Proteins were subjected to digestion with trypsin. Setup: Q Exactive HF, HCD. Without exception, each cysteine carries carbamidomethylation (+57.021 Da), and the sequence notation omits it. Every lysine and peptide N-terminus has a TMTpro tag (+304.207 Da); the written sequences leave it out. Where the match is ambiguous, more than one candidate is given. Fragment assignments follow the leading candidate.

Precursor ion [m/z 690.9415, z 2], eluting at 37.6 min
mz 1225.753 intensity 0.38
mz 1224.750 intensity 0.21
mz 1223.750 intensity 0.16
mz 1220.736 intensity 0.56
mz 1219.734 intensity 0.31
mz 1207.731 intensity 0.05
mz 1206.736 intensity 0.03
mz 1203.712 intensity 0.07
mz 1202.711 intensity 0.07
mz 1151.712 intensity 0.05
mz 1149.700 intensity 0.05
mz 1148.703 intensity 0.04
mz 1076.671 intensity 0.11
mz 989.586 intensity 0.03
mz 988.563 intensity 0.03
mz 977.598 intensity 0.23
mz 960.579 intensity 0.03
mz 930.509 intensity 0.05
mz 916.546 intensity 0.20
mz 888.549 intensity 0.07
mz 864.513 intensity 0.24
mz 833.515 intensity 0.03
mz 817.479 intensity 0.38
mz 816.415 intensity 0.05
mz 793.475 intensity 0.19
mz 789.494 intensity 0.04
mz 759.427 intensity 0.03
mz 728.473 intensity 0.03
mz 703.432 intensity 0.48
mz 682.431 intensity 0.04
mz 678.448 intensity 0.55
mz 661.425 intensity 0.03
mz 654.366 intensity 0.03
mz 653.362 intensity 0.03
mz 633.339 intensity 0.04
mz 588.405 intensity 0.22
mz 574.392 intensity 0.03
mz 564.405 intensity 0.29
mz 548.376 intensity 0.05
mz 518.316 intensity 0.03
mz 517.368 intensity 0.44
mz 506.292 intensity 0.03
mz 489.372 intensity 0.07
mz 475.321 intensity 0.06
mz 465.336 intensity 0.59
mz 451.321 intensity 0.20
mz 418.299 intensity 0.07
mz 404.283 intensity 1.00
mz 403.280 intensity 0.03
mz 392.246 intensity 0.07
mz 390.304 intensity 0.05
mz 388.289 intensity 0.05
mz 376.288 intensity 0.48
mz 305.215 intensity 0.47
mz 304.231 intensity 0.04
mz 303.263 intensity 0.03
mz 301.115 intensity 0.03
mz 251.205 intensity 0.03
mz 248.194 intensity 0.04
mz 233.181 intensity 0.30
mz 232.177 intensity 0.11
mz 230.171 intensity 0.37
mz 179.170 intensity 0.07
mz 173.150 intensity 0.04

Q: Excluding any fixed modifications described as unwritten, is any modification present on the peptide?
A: Nope.

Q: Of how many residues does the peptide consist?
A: It has 7 residues.

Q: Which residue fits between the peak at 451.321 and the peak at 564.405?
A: Gap of 113.084 observed, consistent with residue mass 113.084 for leucine or isoleucine (L/I).

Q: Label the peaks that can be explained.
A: internal ADN at 301.115; cleaved tag at 305.215; a(1) at 376.288; b(1) at 404.283; y(1) at 451.321; a(2) at 489.372; b(2) at 517.368; y(2) at 564.405; b(3) at 588.405; y(3)-NH3 at 661.425; y(3) at 678.448; precursor-NH3(2+) at 682.431; b(4) at 703.432; y(4) at 793.475; b(5) at 817.479; y(5) at 864.513; y(6)-NH3 at 960.579; y(6) at 977.598

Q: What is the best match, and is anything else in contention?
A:
1) VLADNLK (99%)

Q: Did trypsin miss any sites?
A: There are none.